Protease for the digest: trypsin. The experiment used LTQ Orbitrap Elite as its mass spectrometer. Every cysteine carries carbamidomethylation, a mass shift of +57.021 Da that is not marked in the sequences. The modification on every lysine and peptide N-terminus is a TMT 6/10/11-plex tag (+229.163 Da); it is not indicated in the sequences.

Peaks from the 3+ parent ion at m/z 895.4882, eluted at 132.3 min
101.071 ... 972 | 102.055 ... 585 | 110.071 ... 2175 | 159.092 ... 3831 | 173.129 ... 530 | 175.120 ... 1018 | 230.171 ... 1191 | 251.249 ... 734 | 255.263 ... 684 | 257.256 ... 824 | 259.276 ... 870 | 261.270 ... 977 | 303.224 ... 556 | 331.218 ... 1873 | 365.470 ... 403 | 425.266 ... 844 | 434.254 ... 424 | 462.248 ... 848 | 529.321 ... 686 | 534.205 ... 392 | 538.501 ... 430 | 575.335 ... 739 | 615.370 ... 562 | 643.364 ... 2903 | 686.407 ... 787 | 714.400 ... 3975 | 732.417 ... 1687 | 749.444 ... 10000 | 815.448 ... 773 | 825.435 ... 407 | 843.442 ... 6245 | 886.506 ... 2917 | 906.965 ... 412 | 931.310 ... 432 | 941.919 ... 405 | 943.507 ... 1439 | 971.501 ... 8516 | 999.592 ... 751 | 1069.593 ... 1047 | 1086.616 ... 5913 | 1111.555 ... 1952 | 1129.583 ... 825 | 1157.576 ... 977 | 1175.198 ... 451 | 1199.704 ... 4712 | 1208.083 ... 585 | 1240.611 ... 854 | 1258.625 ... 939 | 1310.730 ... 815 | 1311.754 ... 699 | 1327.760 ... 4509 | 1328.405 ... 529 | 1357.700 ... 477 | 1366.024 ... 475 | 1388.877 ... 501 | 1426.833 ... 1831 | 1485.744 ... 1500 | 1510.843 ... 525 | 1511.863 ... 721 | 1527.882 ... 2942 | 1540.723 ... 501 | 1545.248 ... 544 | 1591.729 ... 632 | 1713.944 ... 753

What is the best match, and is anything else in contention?
TPTNAEQWTVQLSIHPQVHLR
Confidence in the match: very strong

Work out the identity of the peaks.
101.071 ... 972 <imm Q> | 102.055 ... 585 <imm E> | 110.071 ... 2175 <imm H> | 159.092 ... 3831 <imm W> | 173.129 ... 530 <?> | 175.120 ... 1018 <y1> | 230.171 ... 1191 <intact tag> | 251.249 ... 734 <?> | 255.263 ... 684 <?> | 257.256 ... 824 <?> | 259.276 ... 870 <?> | 261.270 ... 977 <?> | 303.224 ... 556 <a1> | 331.218 ... 1873 <b1> | 365.470 ... 403 <?> | 425.266 ... 844 <y3> | 434.254 ... 424 <?> | 462.248 ... 848 <int(HPQV)> | 529.321 ... 686 <b3> | 534.205 ... 392 <?> | 538.501 ... 430 <?> | 575.335 ... 739 <int(PQVHL)> | 615.370 ... 562 <a4> | 643.364 ... 2903 <b4> | 686.407 ... 787 <a5> | 714.400 ... 3975 <b5> | 732.417 ... 1687 <y6-NH3> | 749.444 ... 10000 <y6> | 815.448 ... 773 <a6> | 825.435 ... 407 <b6-H2O> | 843.442 ... 6245 <b6> | 886.506 ... 2917 <y7> | 906.965 ... 412 <?> | 931.310 ... 432 <?> | 941.919 ... 405 <?> | 943.507 ... 1439 <a7> | 971.501 ... 8516 <b7> | 999.592 ... 751 <y8> | 1069.593 ... 1047 <y9-NH3> | 1086.616 ... 5913 <y9> | 1111.555 ... 1952 <?> | 1129.583 ... 825 <a8> | 1157.576 ... 977 <b8> | 1175.198 ... 451 <?> | 1199.704 ... 4712 <y10> | 1208.083 ... 585 <?> | 1240.611 ... 854 <b9-H2O> | 1258.625 ... 939 <b9> | 1310.730 ... 815 <y11-NH3> | 1311.754 ... 699 <?> | 1327.760 ... 4509 <y11> | 1328.405 ... 529 <?> | 1357.700 ... 477 <b10> | 1366.024 ... 475 <?> | 1388.877 ... 501 <?> | 1426.833 ... 1831 <y12> | 1485.744 ... 1500 <b11> | 1510.843 ... 525 <y13-NH3> | 1511.863 ... 721 <?> | 1527.882 ... 2942 <y13> | 1540.723 ... 501 <?> | 1545.248 ... 544 <?> | 1591.729 ... 632 <?> | 1713.944 ... 753 <y14>

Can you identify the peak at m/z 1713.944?
m/z 1713.944, ion y14, the last 14 residues (WTVQLSIHPQVHLR), charge 1+.

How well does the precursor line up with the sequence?
Calculated m/z 895.4872 implies an error of +1.1 ppm.